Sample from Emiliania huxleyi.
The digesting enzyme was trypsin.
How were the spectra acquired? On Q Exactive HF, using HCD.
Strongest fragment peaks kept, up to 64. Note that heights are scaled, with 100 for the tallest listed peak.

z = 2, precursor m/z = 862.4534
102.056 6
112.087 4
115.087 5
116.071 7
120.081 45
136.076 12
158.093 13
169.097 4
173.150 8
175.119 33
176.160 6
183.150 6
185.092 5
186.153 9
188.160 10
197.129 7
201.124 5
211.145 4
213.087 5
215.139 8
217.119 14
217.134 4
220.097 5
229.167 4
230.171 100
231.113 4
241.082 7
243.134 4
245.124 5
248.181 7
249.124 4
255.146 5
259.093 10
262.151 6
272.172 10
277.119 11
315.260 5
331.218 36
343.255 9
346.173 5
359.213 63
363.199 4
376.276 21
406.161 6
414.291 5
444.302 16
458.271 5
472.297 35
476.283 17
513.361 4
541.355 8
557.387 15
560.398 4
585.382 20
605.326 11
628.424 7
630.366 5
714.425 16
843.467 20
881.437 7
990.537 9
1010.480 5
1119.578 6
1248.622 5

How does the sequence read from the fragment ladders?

The neutral mass is 1722.892 Da for the 2+ precursor at m/z 862.4534.

y ions: C-terminus first, starting mass water plus a proton (19.018):
y1 175.119: +156.101 = R
y2 262.151: +87.032 = S
y3 363.199: +101.048 = T
y4 476.283: +113.084 = L/I
y5 605.326: +129.043 = E
y7 881.437: +276.111 = perhaps E + F (order unknown)
y8 1010.480: +129.043 = E
From the last y ion up to MH+: 713.42 = an unread stretch

In the b series, reading runs from the N-terminus and begins at a proton (1.007):
b1 359.213: +358.206 = E with the terminal +229.16
b2 472.297: +113.084 = L/I
b3 585.382: +113.085 = L/I
b4 714.425: +129.043 = E
b5 843.467: +129.042 = E
b6 990.537: +147.070 = F
b7 1119.578: +129.041 = E
b8 1248.622: +129.044 = E

The match is (+229.16)-ELLEEFEEITSR (calculated mass 1722.888 Da). These steps cannot tell L from I.

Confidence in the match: 99%
Ions assigned: immonium E (102.056), immonium R-NH3 (112.087), immonium F (120.081), y1-NH3+ (158.093), y1+ (175.119), IT-H2O internal (197.129), IT internal (215.139), intact tag (230.171), EE-H2O internal (241.082), LE internal (243.134), y2-NH3+ (245.124), EF-CO internal (249.124), EE internal (259.093), y2+ (262.151), EF internal (277.119), a1+ (331.218), y3-NH3+ (346.173), b1+ (359.213), y3+ (363.199), EEF internal (406.161), a2+ (444.302), y4-H2O+ (458.271), b2+ (472.297), y4+ (476.283), a3+ (557.387), b3+ (585.382), y5+ (605.326), b4+ (714.425), b5+ (843.467), y7+ (881.437), b6+ (990.537), y8+ (1010.480), b7+ (1119.578), b8+ (1248.622)